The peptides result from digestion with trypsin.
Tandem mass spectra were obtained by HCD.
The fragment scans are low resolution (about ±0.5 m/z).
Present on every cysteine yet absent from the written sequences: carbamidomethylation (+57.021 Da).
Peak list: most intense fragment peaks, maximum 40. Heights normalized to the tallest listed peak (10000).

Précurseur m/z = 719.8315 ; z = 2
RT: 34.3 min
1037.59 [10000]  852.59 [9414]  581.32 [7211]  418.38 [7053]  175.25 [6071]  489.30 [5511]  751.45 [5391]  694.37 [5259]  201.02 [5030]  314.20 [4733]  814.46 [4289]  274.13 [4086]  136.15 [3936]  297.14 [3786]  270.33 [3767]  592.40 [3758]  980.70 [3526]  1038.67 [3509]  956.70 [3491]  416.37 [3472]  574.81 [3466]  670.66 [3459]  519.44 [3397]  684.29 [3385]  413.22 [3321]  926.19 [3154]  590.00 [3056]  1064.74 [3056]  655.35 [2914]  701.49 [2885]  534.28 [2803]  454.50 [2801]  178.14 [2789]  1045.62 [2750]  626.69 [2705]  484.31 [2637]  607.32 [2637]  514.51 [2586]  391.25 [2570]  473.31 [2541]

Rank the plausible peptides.
TGDQGQTGLYGADR - 0.99

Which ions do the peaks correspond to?
136.15 → Imm-Y
175.25 → y1+
274.13 → b3+
418.38 → y4+
519.44 → y10++
581.32 → y5+
694.37 → y6+
751.45 → y7+
852.59 → y8+
980.70 → y9+
1037.59 → y10+
1038.67 → y10+ isotope

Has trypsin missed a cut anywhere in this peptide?
There are none.

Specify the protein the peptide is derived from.
Corrinoid adenosyltransferase (DR_1638, Q9RTW5), residues 7 to 20.